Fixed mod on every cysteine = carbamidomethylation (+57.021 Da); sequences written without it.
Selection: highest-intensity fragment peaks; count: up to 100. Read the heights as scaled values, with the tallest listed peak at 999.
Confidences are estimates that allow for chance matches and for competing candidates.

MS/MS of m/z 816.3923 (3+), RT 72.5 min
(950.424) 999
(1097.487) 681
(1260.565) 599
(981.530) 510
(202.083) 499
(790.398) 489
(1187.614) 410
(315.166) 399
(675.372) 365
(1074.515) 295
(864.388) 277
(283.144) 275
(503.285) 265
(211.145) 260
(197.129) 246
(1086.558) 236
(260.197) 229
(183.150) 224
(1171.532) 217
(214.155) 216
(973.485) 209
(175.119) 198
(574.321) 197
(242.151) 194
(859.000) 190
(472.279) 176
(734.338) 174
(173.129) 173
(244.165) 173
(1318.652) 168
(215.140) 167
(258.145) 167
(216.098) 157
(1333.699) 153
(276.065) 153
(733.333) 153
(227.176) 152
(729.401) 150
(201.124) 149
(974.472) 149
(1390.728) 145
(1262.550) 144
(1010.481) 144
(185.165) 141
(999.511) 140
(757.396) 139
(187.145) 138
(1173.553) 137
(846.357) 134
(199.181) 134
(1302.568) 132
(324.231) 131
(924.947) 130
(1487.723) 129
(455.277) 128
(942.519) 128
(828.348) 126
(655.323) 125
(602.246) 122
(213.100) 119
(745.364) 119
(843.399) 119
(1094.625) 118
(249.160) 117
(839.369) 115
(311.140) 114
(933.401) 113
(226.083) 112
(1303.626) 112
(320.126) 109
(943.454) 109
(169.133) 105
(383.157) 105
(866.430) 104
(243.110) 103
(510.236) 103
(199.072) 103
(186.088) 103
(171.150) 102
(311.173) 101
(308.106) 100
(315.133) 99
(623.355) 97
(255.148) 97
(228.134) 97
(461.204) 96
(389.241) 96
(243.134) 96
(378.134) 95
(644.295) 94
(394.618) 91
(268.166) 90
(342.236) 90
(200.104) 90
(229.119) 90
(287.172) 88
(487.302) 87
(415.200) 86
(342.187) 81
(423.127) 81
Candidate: LSQSTTDMPLIYFCDTANEIK (99%)
PTMs: only the fixed ones | Elemental formula: C106H167N25O37S2 | Mass error: +6.3 ppm | Explained intensity: 34% | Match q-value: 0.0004 | Neutral mass: 2446.155 Da
Peak labels:
173.129 a2
201.124 b2
260.197 y2
311.173 b3-H2O
315.133 int(ANE)
324.231 int(PLI)
342.187 int(MPL)
389.241 y3
503.285 y4
574.321 y5
675.372 y6
733.333 b7
790.398 y7
846.357 b8-H2O
864.388 b8
933.401 y8-NH3
950.424 y8
1074.515 b10
1097.487 y9
1187.614 b11
1260.565 y10

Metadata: Protease used: trypsin. Fragmentation was done with HCD.